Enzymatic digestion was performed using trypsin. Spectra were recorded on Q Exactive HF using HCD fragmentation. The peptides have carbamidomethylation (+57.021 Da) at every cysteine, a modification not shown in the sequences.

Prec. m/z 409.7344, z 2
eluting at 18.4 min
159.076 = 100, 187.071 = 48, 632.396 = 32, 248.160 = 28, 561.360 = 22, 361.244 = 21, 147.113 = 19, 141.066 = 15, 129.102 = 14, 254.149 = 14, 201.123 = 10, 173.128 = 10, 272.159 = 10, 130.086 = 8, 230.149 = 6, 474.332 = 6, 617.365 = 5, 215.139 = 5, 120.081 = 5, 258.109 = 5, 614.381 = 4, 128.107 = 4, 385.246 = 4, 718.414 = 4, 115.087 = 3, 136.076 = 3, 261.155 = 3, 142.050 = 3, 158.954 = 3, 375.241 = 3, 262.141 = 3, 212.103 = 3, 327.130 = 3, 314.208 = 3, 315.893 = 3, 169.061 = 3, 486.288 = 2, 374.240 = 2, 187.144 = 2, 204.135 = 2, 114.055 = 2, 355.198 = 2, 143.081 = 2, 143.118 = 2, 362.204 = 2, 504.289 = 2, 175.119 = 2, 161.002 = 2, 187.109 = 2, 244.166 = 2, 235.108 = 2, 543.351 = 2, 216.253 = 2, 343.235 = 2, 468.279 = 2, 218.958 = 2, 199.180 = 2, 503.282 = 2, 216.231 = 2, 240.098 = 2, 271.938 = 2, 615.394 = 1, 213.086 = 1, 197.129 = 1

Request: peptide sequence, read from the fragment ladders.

The precursor appears at m/z 409.7344 with charge 2+; its neutral mass is 817.454 Da.

The y-ion series, read from the C-terminus, with a start of 19.018 (water plus a proton):
y1 147.113: +128.095 = K
y2 248.160: +101.047 = T
y3 361.244: +113.084 = L/I
y4 474.332: +113.088 = L/I
y5 561.360: +87.028 = S
y6 632.396: +71.036 = A
Step from the final y ion to the whole peptide (MH+): 186.07 = a gap consistent with W, or A + D, or E + G

b series from the N-terminal end, starting value H+ (1.007):
b ion 187.071: +186.064 = a gap consistent with W, or A + D, or E + G
b ion 258.109: +71.038 = A

These singly charged ions give only part of the sequence: (186.064 Da)ASLLTK. L is written for L/I.

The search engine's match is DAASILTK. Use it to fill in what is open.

The gap of 186.064 is DA, calculated 186.064.
Peptide mass: 817.455 Da (calculated).

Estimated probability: 99%
Matched peaks:
115.087 → AA-CO internal
129.102 → y1-H2O
130.086 → y1-NH3
143.081 → AA internal
147.113 → y1
159.076 → a2
169.061 → b2-H2O
173.128 → SI-CO internal
187.071 → b2
187.144 → LT-CO internal
197.129 → LT-H2O internal
201.123 → SI internal
215.139 → LT internal
230.149 → y2-H2O
240.098 → b3-H2O
248.160 → y2
254.149 → ASI-H2O internal
258.109 → b3
272.159 → ASI internal
314.208 → SIL internal
327.130 → b4-H2O
343.235 → y3-H2O
361.244 → y3
385.246 → ASIL internal
474.332 → y4
543.351 → y5-H2O
561.360 → y5
614.381 → y6-H2O
632.396 → y6